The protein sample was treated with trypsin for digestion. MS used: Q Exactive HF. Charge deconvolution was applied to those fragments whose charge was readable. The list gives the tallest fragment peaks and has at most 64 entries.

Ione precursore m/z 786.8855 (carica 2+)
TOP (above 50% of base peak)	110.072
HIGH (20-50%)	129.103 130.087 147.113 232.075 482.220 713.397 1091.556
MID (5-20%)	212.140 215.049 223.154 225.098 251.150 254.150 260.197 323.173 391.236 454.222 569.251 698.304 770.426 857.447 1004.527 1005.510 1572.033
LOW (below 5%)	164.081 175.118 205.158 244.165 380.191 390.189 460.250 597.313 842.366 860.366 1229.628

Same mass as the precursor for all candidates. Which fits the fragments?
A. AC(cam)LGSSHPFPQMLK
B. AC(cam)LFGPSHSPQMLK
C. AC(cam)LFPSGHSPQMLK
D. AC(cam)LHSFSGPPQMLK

D, AC(cam)LHSFSGPPQMLK. Tally of matched b and y ions: 4 for A, 4 for B, 4 for C and 12 for D.

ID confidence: very strong
Peaks accounted for:
| m/z | ion |
|---|---|
| 147.11 | y1 +K |
| 260.20 | y2 +L |
| 391.24 | y3 +M |
| 713.40 | y6 +PPQ |
| 770.43 | y7 +G |
| 857.45 | y8 +S |
| 1004.53 | y9 +F |
| 1091.56 | y10 +S |
| 232.08 | b2 +AC(cam) |
| 482.22 | b4 +LH |
| 569.25 | b5 +S |
| 860.37 | b8 +FSG |
| 129.10 | y1-18 |
| 130.09 | y1-17 |
| 698.30 | b6-18 |
| 842.37 | b8-18 |
| 454.22 | a4 |
| 223.15 | int. LH-28 |
| 225.10 | int. HS |
| 251.15 | int. LH |
| 323.17 | int. PPQ |
| 380.19 | int. GPPQ |
| 110.07 | imm(H) |